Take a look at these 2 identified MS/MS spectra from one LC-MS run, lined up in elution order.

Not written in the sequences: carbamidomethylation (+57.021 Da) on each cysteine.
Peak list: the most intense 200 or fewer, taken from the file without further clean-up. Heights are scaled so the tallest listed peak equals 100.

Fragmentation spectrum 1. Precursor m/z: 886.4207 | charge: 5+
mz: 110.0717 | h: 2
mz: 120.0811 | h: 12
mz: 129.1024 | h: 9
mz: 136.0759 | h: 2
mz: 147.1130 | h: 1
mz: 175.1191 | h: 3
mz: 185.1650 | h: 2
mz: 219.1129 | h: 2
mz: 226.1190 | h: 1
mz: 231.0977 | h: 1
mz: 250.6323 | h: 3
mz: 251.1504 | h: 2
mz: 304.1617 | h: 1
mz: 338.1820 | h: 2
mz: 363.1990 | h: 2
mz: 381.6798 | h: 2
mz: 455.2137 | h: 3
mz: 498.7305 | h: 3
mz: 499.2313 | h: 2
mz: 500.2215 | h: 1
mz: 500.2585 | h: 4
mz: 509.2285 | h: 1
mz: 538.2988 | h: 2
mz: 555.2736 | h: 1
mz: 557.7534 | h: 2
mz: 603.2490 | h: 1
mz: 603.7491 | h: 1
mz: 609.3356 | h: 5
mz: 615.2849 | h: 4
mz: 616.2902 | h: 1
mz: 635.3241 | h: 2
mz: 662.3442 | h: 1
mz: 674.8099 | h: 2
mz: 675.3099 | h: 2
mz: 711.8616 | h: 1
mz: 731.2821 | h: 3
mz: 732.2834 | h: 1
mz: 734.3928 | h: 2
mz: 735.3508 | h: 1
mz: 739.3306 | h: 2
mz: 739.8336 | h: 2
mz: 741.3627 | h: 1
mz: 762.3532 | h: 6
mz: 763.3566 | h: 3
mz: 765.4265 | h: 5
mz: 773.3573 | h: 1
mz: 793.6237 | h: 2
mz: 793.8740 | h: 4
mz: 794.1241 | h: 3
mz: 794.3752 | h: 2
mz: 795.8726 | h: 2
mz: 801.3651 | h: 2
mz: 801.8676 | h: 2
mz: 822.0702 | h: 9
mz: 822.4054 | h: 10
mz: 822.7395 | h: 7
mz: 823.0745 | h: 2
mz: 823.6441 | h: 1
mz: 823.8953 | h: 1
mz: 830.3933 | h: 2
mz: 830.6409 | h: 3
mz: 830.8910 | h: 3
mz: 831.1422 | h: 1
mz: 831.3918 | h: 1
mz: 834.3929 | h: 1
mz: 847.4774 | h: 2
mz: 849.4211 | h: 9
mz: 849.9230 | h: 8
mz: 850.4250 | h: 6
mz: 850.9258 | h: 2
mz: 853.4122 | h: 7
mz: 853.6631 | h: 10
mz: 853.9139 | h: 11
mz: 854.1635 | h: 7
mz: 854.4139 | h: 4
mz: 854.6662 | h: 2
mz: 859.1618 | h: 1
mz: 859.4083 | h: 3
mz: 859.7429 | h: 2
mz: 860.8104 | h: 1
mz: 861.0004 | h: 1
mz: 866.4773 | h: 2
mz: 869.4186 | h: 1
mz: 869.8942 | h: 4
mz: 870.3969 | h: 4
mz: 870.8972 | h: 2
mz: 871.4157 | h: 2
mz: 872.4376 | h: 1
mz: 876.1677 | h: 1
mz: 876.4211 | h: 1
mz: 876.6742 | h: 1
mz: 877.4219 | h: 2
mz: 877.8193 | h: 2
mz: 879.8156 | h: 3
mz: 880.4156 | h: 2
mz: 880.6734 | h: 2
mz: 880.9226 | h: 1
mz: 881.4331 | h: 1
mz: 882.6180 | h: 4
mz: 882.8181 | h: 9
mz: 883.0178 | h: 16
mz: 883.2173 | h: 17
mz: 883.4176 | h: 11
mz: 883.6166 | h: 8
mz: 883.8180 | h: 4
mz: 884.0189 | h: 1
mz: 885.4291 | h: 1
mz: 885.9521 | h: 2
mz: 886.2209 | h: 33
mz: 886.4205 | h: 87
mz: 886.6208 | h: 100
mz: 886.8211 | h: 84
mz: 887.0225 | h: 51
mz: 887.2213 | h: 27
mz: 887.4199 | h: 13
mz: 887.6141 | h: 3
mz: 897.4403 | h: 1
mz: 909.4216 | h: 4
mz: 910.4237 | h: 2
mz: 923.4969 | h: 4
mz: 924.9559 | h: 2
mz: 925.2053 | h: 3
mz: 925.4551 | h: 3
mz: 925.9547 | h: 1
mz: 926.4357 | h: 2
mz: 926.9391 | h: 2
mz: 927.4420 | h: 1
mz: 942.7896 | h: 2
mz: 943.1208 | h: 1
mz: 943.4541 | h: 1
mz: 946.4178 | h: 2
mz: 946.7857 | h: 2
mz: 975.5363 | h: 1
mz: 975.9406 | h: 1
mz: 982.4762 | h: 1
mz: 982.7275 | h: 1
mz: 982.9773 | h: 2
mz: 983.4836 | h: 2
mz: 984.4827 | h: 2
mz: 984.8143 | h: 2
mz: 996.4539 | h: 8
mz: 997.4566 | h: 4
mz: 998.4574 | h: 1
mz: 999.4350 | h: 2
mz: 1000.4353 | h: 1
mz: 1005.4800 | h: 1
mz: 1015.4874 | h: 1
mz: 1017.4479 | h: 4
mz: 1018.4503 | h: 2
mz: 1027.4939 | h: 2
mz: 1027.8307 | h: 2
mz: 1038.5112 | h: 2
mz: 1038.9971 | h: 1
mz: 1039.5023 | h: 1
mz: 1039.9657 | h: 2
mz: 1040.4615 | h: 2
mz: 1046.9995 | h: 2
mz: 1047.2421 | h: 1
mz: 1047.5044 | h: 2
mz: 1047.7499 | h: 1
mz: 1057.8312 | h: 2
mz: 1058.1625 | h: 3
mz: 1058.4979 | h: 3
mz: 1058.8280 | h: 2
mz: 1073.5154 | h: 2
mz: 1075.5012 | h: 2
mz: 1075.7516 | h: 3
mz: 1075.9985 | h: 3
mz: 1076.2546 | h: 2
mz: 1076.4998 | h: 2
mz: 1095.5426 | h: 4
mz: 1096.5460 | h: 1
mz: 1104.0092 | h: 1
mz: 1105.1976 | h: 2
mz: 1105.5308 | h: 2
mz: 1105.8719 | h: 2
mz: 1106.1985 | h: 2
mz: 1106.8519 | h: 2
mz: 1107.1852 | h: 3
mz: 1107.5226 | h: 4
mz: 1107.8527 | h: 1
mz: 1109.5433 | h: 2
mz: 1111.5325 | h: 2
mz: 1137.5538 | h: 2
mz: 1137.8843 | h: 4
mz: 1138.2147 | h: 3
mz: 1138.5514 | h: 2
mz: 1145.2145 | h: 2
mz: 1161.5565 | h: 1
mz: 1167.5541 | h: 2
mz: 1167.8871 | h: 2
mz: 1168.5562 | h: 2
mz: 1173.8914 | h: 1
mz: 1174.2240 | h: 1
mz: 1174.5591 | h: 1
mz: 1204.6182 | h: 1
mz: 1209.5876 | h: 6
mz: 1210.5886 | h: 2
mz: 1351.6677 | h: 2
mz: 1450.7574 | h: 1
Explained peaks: 175.1191 (y1 +R), 363.1990 (y3 +ST), 500.2585 (y4 +H), 250.6323 (y4²⁺), 615.2849 (y5 +D), 762.3532 (y6 +F), 381.6798 (y6²⁺), 909.4216 (y7 +F), 455.2137 (y7²⁺), 996.4539 (y8 +S), 498.7305 (y8²⁺), 1109.5433 (y9 +L), 555.2736 (y9²⁺), 801.3651 (y13²⁺), 869.8942 (y14²⁺ +H), 926.4357 (y15²⁺ +L), 982.9773 (y16²⁺ +I), 1046.9995 (y17²⁺ +Q), 1105.1976 (y27³⁺), 1137.5538 (y28³⁺ +P), 731.2821 (b6), 946.4178 (b8 +SK), 1017.4479 (b9 +A), 509.2285 (b9²⁺), 557.7534 (b10²⁺ +P), 674.8099 (b12²⁺ +PH), 739.3306 (b13²⁺ +E), 795.8726 (b14²⁺ +L), 1039.9657 (b18²⁺), 1104.0092 (b19²⁺ +K), 859.4083 (b22³⁺ +QQI), 942.7896 (b24³⁺ +LH), 1057.8312 (b27³⁺ +SEE), 1106.8519 (b28³⁺ +F), 226.1190 (b2-H2O), 999.4350 (b9-H2O), 500.2215 (b9-H2O²⁺), 882.6180 (prec-H2O⁵⁺), 882.8181 (prec-NH3⁵⁺), 886.2209 (prec⁵⁺), 1107.5226 (prec⁴⁺), 338.1820 (internal LHS), 110.0717 (imm. H), 120.0811 (imm. F), 499.2313 (y8²⁺+i), 616.2902 (y5+i), 675.3099 (b12²⁺+i), 732.2834 (b6+i), 739.8336 (b13²⁺+i), 763.3566 (y6+i), 801.8676 (y13²⁺+i), 859.7429 (b22³⁺+i), 870.3969 (y14²⁺+i), 870.8972 (y14²⁺+2i), 883.0178 (prec-NH3⁵⁺+i), 883.2173 (prec-NH3⁵⁺+2i), 883.4176 (prec-NH3⁵⁺+3i), 886.4205 (prec⁵⁺+i), 886.6208 (prec⁵⁺+2i), 886.8211 (prec⁵⁺+3i), 910.4237 (y7+i), 926.9391 (y15²⁺+i), 927.4420 (y15²⁺+2i), 943.1208 (b24³⁺+i), 943.4541 (b24³⁺+2i), 983.4836 (y16²⁺+i), 997.4566 (y8+i), 998.4574 (y8+2i), 1000.4353 (b9-H2O+i), 1018.4503 (b9+i), 1040.4615 (b18²⁺+i), 1047.5044 (y17²⁺+i), 1058.1625 (b27³⁺+i), 1058.4979 (b27³⁺+2i), 1058.8280 (b27³⁺+3i), 1105.5308 (y27³⁺+i), 1105.8719 (y27³⁺+2i), 1106.1985 (y27³⁺+3i), 1107.1852 (b28³⁺+i), 1137.8843 (y28³⁺+i), 1138.2147 (y28³⁺+2i), 1138.5514 (y28³⁺+3i)
Sequences that fit:
* KDEENDSKAPPHELTEEEKQQILHSEEFLSFFDHSTR as its M+1 isotope - 0.90

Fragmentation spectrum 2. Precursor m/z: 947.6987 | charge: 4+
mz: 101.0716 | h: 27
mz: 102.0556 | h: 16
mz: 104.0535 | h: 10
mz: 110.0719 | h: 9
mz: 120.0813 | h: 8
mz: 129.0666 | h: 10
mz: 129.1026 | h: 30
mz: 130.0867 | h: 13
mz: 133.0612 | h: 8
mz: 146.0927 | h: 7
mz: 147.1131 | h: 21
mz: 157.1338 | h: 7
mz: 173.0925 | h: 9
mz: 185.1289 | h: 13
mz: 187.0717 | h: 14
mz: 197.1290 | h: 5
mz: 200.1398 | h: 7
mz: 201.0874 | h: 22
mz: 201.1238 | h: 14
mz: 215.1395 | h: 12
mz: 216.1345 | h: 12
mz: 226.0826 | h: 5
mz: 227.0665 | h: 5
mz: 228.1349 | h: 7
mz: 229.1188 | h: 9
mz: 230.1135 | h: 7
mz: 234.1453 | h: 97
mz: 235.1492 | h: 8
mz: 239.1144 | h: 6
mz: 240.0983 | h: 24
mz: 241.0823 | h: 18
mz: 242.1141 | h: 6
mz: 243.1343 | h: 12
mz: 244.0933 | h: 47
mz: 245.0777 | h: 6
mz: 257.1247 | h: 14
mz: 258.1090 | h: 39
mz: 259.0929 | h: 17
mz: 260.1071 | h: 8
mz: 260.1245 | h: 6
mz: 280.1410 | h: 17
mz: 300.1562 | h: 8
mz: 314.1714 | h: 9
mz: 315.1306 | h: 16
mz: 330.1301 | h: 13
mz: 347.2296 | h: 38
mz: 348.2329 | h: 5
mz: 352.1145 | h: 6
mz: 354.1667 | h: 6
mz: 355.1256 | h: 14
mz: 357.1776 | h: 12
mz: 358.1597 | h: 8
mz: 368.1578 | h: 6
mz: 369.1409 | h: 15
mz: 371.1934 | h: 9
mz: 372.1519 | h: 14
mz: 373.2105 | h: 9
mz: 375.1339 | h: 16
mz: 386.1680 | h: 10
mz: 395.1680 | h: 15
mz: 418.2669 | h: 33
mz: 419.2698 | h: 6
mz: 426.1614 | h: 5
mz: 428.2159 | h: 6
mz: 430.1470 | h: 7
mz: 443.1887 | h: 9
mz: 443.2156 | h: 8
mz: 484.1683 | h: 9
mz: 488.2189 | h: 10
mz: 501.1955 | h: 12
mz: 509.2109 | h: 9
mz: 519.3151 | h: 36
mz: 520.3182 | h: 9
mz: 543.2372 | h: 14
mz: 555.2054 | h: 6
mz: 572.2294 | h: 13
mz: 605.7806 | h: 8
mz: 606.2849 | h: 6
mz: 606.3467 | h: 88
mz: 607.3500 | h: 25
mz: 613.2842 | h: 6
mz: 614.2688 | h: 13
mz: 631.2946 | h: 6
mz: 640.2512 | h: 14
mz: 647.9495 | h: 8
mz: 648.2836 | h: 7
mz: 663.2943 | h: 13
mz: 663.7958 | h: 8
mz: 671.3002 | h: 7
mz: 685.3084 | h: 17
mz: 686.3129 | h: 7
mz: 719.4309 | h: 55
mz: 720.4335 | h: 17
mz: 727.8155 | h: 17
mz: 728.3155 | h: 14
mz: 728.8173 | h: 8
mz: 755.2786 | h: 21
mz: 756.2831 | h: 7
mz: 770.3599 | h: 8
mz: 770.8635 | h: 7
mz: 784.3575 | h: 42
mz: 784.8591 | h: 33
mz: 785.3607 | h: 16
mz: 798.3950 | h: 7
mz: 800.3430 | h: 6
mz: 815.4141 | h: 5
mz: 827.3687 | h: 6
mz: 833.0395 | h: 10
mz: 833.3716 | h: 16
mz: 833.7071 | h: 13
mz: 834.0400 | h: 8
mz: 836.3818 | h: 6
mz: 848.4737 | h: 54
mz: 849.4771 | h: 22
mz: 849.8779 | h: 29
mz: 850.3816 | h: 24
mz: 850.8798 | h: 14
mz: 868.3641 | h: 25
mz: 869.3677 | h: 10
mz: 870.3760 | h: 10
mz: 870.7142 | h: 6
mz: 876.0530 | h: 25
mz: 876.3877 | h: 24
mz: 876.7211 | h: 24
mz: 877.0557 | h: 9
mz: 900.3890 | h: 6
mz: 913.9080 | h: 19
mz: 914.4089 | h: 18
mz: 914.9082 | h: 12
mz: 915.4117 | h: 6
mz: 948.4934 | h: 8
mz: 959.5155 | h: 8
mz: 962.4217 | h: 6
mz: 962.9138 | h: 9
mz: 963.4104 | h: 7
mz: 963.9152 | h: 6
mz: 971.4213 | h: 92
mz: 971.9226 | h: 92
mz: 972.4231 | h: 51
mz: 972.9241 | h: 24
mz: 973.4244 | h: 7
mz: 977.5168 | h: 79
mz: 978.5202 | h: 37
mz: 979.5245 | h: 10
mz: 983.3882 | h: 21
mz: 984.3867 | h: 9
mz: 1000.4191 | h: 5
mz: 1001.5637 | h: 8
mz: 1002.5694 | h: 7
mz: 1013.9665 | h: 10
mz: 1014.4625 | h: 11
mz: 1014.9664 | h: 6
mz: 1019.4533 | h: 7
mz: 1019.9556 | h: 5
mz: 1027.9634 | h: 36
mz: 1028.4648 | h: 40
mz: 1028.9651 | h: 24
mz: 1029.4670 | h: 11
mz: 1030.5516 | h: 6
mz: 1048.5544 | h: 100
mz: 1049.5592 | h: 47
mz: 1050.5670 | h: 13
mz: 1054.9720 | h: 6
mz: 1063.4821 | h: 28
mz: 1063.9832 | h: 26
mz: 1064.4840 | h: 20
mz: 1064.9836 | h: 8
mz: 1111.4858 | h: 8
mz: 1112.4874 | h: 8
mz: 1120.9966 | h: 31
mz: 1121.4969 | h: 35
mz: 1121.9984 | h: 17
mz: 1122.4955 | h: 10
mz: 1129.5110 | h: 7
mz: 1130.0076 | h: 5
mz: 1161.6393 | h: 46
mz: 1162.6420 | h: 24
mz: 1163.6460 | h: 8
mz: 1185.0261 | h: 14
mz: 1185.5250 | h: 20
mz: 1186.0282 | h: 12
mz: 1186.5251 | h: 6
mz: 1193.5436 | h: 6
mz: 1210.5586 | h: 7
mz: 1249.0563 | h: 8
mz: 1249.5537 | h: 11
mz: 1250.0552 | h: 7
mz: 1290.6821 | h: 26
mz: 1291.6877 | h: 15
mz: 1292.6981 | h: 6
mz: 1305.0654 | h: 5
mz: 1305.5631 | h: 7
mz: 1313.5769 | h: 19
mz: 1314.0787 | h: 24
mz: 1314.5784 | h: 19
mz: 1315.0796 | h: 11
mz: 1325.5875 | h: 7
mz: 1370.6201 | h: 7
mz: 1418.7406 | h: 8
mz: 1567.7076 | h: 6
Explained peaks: 147.1131 (y1 +K), 234.1453 (y2 +S), 347.2296 (y3 +I), 418.2669 (y4 +A), 519.3151 (y5 +T), 606.3467 (y6 +S), 719.4309 (y7 +I), 848.4737 (y8 +E), 977.5168 (y9 +E), 1048.5544 (y10 +A), 1161.6393 (y11 +L), 1290.6821 (y12 +E), 1418.7406 (y13 +Q), 280.1410 (b3 +AAH), 395.1680 (b4 +D), 509.2109 (b5 +N), 640.2512 (b6 +M), 755.2786 (b7 +D), 868.3641 (b8 +I), 983.3882 (b9 +D), 1111.4858 (b10 +K), 1210.5586 (b11 +V), 605.7806 (b11²⁺), 1325.5875 (b12 +D), 663.2943 (b12²⁺), 727.8155 (b13²⁺ +E), 1567.7076 (b14 +L), 784.3575 (b14²⁺), 849.8779 (b15²⁺ +M), 913.9080 (b16²⁺ +Q), 971.4213 (b17²⁺ +D), 647.9495 (b17³⁺), 1027.9634 (b18²⁺ +I), 1063.4821 (b19²⁺ +A), 1120.9966 (b20²⁺ +D), 1185.0261 (b21²⁺ +Q), 1249.0563 (b22²⁺ +Q), 833.0395 (b22³⁺), 1313.5769 (b23²⁺ +E), 876.0530 (b23³⁺), 129.1026 (y1-H2O), 130.0867 (y1-NH3), 216.1345 (y2-H2O), 201.1238 (y4-NH3²⁺), 1030.5516 (y10-H2O), 369.1409 (b7-H2O²⁺), 962.4217 (b17-H2O²⁺), 962.9138 (b17-NH3²⁺), 1019.4533 (b18-NH3²⁺), 1054.9720 (b19-NH3²⁺), 1305.0654 (b23-NH3²⁺), 157.1338 (internal IA-CO), 173.0925 (internal TA), 185.1289 (internal IA), 187.0717 (internal AD), 201.0874 (internal AE), 215.1395 (internal EL-CO), 227.0665 (internal DE-H2O), 229.1188 (internal DI), 230.1135 (internal QE-CO), 240.0983 (internal QE-H2O), 241.0823 (internal EE-H2O), 242.1141 (internal STA-H2O), 243.1343 (internal EL), 244.0933 (internal QD), 245.0777 (internal DE), 257.1247 (internal QQ), 258.1090 (internal QE), 259.0929 (internal EE), 260.1071 (internal MQ), 260.1245 (internal STA), 300.1562 (internal DIA), 314.1714 (internal ELA), 315.1306 (internal ADQ), 330.1301 (internal AEE), 357.1776 (internal QDI), 358.1597 (internal DEL), 368.1578 (internal QQE-H2O), 371.1934 (internal QEL), 372.1519 (internal DQQ), 373.2105 (internal ISTA), 375.1339 (internal MQD), 386.1680 (internal QQE), 428.2159 (internal QDIA), 443.1887 (internal ADQQ), 443.2156 (internal ELAE), 488.2189 (internal LMQD), 501.1955 (internal DQQE), 101.0716 (imm. Q), 102.0556 (imm. E), 104.0535 (imm. M), 110.0719 (imm. H), 235.1492 (y2+i), 348.2329 (y3+i), 419.2698 (y4+i), 520.3182 (y5+i), 606.2849 (b11²⁺+i), 607.3500 (y6+i), 648.2836 (b17³⁺+i), 663.7958 (b12²⁺+i), 720.4335 (y7+i), 728.3155 (b13²⁺+i), 728.8173 (b13²⁺+2i), 756.2831 (b7+i), 784.8591 (b14²⁺+i), 785.3607 (b14²⁺+2i), 833.3716 (b22³⁺+i), 833.7071 (b22³⁺+2i), 834.0400 (b22³⁺+3i), 849.4771 (y8+i), 850.3816 (b15²⁺+i), 850.8798 (b15²⁺+2i), 869.3677 (b8+i), 870.3760 (b8+2i), 876.3877 (b23³⁺+i), 876.7211 (b23³⁺+2i), 877.0557 (b23³⁺+3i), 914.4089 (b16²⁺+i), 914.9082 (b16²⁺+2i), 915.4117 (b16²⁺+3i), 963.4104 (b17-NH3²⁺+i), 963.9152 (b17-NH3²⁺+2i), 971.9226 (b17²⁺+i), 972.4231 (b17²⁺+2i), 972.9241 (b17²⁺+3i), 978.5202 (y9+i), 979.5245 (y9+2i), 984.3867 (b9+i), 1019.9556 (b18-NH3²⁺+i), 1028.4648 (b18²⁺+i), 1028.9651 (b18²⁺+2i), 1029.4670 (b18²⁺+3i), 1049.5592 (y10+i), 1050.5670 (y10+2i), 1063.9832 (b19²⁺+i), 1064.4840 (b19²⁺+2i), 1064.9836 (b19²⁺+3i), 1112.4874 (b10+i), 1121.4969 (b20²⁺+i), 1121.9984 (b20²⁺+2i), 1122.4955 (b20²⁺+3i), 1162.6420 (y11+i), 1163.6460 (y11+2i), 1185.5250 (b21²⁺+i), 1186.0282 (b21²⁺+2i), 1186.5251 (b21²⁺+3i), 1249.5537 (b22²⁺+i), 1250.0552 (b22²⁺+2i), 1291.6877 (y12+i), 1292.6981 (y12+2i), 1305.5631 (b23-NH3²⁺+i), 1314.0787 (b23²⁺+i), 1314.5784 (b23²⁺+2i), 1315.0796 (b23²⁺+3i)
Sequences that fit:
* AAHDNMDIDKVDELMQDIADQQELAEEISTAISK as its M+1 isotope - 0.90

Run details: Sample: Homo sapiens. Recorded for this sample: material: bladder tissue; method: LC-MS/MS, Q Exactive HF. Digestion of the proteins employed trypsin. The experiment used HCD for fragmentation.